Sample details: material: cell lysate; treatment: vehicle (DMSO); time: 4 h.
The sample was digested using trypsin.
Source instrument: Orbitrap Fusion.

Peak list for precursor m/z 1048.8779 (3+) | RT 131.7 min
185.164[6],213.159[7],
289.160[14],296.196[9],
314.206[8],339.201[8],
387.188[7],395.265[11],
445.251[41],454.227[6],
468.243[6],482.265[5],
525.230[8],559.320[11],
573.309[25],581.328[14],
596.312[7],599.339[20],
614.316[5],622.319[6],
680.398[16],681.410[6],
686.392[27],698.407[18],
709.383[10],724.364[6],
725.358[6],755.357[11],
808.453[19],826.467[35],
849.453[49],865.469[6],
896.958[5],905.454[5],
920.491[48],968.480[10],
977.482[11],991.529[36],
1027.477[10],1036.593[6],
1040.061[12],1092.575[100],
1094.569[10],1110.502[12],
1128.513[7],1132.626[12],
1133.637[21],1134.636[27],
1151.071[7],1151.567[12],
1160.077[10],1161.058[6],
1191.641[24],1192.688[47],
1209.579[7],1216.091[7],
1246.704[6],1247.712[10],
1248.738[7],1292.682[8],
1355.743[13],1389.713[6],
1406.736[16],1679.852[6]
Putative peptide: IVTVGEVQPLQDSVDSANTVTAAYLQGVNR
Estimated confidence: 99%
Other possibilities: nothing close
Elemental formula: C135H222N38O48 | Error: +0.6 ppm | Matched intensity: 64% | Backbone bonds with an ion: 17 of 29 | Protein's organism: Enterocloster citroniae | Precursor neutral mass: 3143.612 Da | Residues whose order the peaks leave open: I1-V2, V4-E6, P9-L10, Q11-A17, G27-V28, N29-R30
Annotated peaks: {"289.160": "y2", "445.251": "y4", "573.309": "y5", "686.392": "y6", "849.453": "y7", "920.491": "y8", "991.529": "y9", "1092.575": "y10", "1191.641": "y11", "1292.682": "y12", "1406.736": "y13", "1160.077": "y22++", "213.159": "b2", "314.206": "b3", "599.339": "b6", "698.407": "b7", "826.467": "b8", "1036.593": "b10", "1389.713": "y13-NH3", "1151.071": "y22-H2O++", "1151.567": "y22-NH3++", "296.196": "b3-H2O", "395.265": "b4-H2O", "581.328": "b6-H2O", "680.398": "b7-H2O", "808.453": "b8-H2O", "185.164": "a2", "339.201": "internal QPL", "387.188": "internal TVGE", "454.227": "internal EVQP"}